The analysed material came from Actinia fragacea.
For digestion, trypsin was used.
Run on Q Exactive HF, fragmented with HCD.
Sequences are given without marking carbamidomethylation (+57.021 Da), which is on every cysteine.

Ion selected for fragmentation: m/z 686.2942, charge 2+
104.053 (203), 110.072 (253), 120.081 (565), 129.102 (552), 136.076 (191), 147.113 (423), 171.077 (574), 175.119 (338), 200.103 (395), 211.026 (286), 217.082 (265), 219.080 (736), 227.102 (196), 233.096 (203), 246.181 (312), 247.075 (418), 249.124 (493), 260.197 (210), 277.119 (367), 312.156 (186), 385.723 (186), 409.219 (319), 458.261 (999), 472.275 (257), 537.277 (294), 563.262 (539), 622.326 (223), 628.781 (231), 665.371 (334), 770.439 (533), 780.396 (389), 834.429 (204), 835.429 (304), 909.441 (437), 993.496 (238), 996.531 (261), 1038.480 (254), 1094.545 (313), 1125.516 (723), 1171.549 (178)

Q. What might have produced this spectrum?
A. DMSEEDKQSFR (90%)

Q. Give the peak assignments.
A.
  104.05 imm M
  120.08 imm F
  175.12 y1
  217.08 SE internal
  219.08 a2
  247.08 b2
  409.22 y3
  537.28 y4
  563.26 y9^2
  628.78 y10^2
  665.37 y5
  780.40 y6
  909.44 y7
  1038.48 y8
  1125.52 y9